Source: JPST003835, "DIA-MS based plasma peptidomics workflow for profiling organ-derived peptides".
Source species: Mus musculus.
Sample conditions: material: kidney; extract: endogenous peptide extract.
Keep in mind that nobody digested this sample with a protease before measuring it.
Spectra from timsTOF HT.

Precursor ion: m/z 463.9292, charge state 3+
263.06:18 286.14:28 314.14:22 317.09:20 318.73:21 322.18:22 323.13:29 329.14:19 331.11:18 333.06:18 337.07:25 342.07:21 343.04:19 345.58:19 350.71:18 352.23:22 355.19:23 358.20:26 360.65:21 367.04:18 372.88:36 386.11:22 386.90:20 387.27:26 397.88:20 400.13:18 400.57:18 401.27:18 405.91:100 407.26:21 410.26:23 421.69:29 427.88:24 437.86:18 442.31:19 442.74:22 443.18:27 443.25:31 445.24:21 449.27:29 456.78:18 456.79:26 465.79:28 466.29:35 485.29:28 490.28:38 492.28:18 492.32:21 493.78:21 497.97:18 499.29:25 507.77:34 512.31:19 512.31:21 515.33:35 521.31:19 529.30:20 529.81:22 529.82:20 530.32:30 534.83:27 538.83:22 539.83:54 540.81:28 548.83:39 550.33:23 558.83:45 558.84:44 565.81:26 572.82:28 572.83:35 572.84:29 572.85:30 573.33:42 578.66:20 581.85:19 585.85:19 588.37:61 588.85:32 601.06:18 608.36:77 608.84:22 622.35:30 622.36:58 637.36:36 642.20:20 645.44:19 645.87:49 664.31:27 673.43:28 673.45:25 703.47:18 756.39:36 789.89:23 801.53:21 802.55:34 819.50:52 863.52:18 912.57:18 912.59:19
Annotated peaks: 819.50 y7; 410.26 y7^2; 538.83 y9^2; 588.37 y10^2; 645.87 y11^2; 314.14 b3; 443.18 b4; 286.14 b5^2; 756.39 b7; 499.29 b9^2; 572.82 b10^2; 622.36 b11^2; 465.79 y8-NH3^2; 529.82 y9-H2O^2; 530.32 y9-NH3^2; 637.36 y11-NH3^2; 490.28 b9-H2O^2; 442.31 int(KGKK)
Candidate peptides:
1. (ac)-GDVEKGKKIFVQ 99%
Modifications: acetylation on the N-terminus; Molecular formula: C63H104N16O19; Calculated mass: 1388.7664 Da; Error: -0.4 ppm; Matched intensity: 22%; Bonds covered: 9 of 11; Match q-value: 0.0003; Order not fixed by the main ion series: G6-K7, K8-I9